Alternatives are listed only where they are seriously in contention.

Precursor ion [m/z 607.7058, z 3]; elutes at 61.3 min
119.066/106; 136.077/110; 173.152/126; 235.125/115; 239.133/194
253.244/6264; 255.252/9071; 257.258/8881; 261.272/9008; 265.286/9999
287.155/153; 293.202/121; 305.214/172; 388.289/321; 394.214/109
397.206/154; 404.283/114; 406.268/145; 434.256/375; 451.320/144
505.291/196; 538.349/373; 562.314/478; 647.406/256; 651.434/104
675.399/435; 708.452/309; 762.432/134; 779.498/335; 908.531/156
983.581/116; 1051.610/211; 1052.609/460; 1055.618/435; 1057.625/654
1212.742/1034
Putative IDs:
1) (+304.21)-VK(+304.21)NQYEK(+304.21), very likely, 90%
Molecular formula: C64[13C]21H140N14[15N]6O22
Monoisotopic mass: 1820.0978 Da
Observed mass: 1820.096 Da
Peaks accounted for: immonium Y (136.08) | cleaved tag (305.21) | b1 (404.28) | y1 (451.32)

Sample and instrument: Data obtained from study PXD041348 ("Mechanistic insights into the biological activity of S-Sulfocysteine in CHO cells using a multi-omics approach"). Source organism: Cricetulus griseus. The sample: run type: fraction series; strain: CHO-K1 GS; material: cells; extract: tryptic peptides, high pH reversed-phase fraction; fraction: fraction 3. The digestion used trypsin. The mass spectrometer was timsTOF Pro.